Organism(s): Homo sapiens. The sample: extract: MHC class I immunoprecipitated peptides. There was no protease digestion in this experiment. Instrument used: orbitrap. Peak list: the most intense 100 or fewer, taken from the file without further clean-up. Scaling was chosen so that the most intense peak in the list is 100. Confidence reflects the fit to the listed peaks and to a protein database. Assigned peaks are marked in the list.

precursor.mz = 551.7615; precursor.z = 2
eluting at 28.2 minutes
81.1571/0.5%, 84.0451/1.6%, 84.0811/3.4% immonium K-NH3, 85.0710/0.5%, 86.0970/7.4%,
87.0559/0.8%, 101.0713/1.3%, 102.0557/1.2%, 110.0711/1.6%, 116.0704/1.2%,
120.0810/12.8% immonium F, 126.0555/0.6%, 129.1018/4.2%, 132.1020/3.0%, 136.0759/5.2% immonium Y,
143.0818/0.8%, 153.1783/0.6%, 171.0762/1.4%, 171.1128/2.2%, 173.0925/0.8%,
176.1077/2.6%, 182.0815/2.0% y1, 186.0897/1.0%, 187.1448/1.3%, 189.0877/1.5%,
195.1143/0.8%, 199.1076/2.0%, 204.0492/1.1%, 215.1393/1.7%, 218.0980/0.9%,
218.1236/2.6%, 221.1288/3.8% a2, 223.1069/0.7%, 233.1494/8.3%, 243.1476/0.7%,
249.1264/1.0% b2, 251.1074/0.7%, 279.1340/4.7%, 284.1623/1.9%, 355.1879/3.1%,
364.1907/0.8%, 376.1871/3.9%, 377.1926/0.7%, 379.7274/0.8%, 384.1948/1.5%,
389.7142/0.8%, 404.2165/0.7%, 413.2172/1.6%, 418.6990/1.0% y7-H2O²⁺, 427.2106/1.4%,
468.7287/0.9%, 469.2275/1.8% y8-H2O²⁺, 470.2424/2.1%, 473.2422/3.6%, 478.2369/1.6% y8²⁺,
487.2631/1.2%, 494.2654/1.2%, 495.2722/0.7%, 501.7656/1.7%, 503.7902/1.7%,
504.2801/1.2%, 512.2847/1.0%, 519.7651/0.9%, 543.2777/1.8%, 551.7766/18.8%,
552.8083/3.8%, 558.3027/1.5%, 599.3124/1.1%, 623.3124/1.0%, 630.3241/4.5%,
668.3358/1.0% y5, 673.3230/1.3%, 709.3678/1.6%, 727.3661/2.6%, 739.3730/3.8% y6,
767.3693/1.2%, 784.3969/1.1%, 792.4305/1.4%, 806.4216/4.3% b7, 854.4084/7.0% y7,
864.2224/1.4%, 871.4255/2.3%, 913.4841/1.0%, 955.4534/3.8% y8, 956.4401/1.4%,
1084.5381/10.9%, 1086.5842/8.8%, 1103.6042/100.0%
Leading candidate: FTDARSKDY (99%)
Modifications: none | Calculated mass: 1101.5091 Da | Cleavages seen: 6 of 8 | Source protein: Hemicentin-1 (HMCN1, Q96RW7) | Position in protein: 142-150 | Neutral mass: 1101.508 Da | Stretches of unproven order: R5-K7